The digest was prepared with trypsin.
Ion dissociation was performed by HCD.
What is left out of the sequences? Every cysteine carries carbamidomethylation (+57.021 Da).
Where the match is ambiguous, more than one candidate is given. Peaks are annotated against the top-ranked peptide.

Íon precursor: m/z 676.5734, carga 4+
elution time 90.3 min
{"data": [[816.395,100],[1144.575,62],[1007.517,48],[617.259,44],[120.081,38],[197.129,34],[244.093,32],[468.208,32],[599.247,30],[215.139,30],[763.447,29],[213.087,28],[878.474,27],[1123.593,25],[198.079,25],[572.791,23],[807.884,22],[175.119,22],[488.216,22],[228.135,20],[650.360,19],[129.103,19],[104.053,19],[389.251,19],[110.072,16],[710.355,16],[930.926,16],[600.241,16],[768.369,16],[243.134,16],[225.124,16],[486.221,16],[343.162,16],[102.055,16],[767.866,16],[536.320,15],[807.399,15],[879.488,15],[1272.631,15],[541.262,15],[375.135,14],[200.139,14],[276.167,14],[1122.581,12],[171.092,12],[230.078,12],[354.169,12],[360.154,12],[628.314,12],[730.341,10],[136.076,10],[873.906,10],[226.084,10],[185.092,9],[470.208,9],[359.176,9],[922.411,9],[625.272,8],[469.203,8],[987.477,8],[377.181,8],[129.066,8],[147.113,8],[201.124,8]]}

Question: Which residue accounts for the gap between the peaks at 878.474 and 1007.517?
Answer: They sit 129.043 apart, and that matches glutamate (E) (residue mass 129.043).

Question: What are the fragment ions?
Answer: 816.395: y13^2, 1144.575: y9, 1007.517: y8, 617.259: b5, 120.081: Imm-F, 244.093: internal EN, 468.208: b4-18, 599.247: b5-18, 215.139: a2, 763.447: y6, 213.087: internal DP, 878.474: y7, 572.791: y9^2, 807.884: y13-17^2, 175.119: y1, 488.216: internal IENM, 228.135: internal LN, 650.360: y5, 104.053: Imm-M, 389.251: y3, 110.072: Imm-H, 710.355: y11^2, 930.926: y15^2, 600.241: b5-17, 768.369: y12^2+i, 243.134: b2, 225.124: b2-18, 486.221: b4, 343.162: internal LND, 102.055: a1, 767.866: y12^2, 536.320: y4, 1272.631: y10, 375.135: internal ENM, 200.139: internal LN-28, 276.167: y2, 230.078: internal ND, 354.169: b3-18, 360.154: internal PDF, 628.314: y10-17^2, 730.341: b6, 873.906: y14^2, 226.084: internal EN-18, 185.092: internal DP-28, 359.176: internal NMI, 922.411: y15-17^2, 625.272: internal PDFQH, 987.477: y16^2

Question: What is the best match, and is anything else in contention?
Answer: {"EIENMILNDPDFQHEDLNFLTR": "99%"}